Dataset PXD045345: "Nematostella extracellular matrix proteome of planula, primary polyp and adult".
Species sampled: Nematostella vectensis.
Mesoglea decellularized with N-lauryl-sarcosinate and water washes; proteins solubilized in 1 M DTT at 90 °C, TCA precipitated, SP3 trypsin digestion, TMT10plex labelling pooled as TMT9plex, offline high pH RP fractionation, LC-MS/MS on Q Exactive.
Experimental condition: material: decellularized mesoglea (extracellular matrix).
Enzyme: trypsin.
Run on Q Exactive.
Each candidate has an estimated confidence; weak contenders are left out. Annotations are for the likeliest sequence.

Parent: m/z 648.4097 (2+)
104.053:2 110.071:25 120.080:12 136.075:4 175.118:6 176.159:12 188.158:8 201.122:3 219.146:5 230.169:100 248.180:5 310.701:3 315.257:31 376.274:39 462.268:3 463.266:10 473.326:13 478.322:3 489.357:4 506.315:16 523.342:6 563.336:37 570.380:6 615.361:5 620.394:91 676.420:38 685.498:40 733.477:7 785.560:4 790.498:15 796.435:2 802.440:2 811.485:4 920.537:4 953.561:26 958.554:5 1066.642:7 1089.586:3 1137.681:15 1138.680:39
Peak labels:
* 376.274 = y1
* 523.342 = y2
* 620.394 = y3
* 733.477 = y4
* 790.498 = y5
* 953.561 = y6
* 506.315 = b2
* 563.336 = b3
* 676.420 = b4
* 920.537 = b6
* 315.257 = a1
* 478.322 = a2
* 120.080 = F immonium
* 136.075 = Y immonium
* 230.169 = cleaved tag
Leading candidate: (+229.16)-IYGLPFK(+229.16) - near certain, 99%
Mods: a TMT 6/10/11-plex tag on the N-terminus and a TMT 6/10/11-plex tag on K7
Precursor mass error: -0.5 ppm
Share of listed intensity explained: 65%